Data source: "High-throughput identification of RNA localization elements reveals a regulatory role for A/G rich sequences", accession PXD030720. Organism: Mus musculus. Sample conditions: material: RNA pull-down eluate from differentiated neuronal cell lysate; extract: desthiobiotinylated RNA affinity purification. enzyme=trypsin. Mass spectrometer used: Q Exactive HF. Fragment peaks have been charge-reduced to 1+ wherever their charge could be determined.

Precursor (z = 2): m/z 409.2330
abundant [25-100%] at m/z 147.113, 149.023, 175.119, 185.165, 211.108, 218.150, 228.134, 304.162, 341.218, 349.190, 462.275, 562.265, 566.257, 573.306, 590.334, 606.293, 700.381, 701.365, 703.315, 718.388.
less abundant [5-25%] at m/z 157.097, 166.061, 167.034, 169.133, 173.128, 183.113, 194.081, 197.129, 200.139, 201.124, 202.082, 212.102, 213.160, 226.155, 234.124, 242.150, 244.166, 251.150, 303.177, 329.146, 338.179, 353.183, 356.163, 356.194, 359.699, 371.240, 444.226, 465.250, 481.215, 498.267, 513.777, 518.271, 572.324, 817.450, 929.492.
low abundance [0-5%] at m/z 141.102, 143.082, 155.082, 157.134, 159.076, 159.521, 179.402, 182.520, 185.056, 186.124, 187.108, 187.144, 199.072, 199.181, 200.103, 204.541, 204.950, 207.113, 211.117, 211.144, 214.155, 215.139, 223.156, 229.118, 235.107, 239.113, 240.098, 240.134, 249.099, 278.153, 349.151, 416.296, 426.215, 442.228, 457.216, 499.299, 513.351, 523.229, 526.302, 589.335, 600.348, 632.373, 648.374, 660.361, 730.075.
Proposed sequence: VQQLMAK
Certainty: 99%
Mass error: -1.6 ppm | Bonds covered: 6 of 6 | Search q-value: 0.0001 | Protein: Eukaryotic translation initiation factor 4 gamma 1 (Eif4g1, Q6NZJ6) | Residues: 1024-1030 | Precursor neutral mass: 816.451 Da | Residues the ladder does not order: none
Peak assignments:
y1	147.113
a2	200.139
y2-NH3	201.124
b2-NH3	211.108
y2	218.150
b2	228.134
b3-H2O	338.179
y3	349.190
b3	356.194
y6^2+	359.699
int. QLMA	444.226
y4	462.275
y5-NH3	573.306
y5	590.334
y6-NH3	701.365
y6	718.388